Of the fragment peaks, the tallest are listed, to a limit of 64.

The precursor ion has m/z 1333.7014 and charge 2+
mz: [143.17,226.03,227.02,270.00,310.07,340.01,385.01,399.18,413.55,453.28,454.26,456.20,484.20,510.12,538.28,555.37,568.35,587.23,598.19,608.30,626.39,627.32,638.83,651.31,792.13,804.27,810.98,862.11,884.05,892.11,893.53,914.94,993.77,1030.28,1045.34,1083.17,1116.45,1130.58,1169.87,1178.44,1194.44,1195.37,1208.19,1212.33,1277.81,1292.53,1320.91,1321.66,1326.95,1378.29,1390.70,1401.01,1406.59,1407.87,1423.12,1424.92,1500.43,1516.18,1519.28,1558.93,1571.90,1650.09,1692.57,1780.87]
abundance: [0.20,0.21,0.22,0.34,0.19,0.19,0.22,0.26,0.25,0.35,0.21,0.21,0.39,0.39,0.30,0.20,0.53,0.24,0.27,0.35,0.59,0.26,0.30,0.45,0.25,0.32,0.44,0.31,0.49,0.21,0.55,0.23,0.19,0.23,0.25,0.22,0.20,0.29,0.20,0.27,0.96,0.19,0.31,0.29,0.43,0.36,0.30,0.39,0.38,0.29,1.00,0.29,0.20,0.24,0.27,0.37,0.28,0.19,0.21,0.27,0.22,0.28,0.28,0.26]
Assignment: AVQGGAAAPVVGAVQPVPGM(ox)PPMPQAPR
Posterior probability: 0.85
Not ruled out: none close
Mods: oxidation on M20
Intensity explained: 32%
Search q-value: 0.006
Organism: Mus musculus
Observed mass: 2665.388 Da
Marked peaks: 1390.70 -> y13, 1194.44 -> y11, 626.39 -> b8, 893.53 -> y8, 568.35 -> y5, 484.20 -> b6, 453.28 -> y4-18, 608.30 -> b8-18, 538.28 -> b7-17, 1130.58 -> b14-18, 627.32 -> b8 isotope, 456.20 -> a6, 143.17 -> a2, 555.37 -> b7, 1195.37 -> y11 isotope

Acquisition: Biological source: Mus musculus. Conditions of this sample: strain: Swiss; material: brain synaptic membrane fraction; time: postnatal day 15; extract: co-immunoprecipitation, on-bead tryptic digest. Enzymatic digestion was performed using trypsin. Instrument = Orbitrap Fusion; fragmentation = HCD. MS2 resolution: low (0.5 m/z tolerance).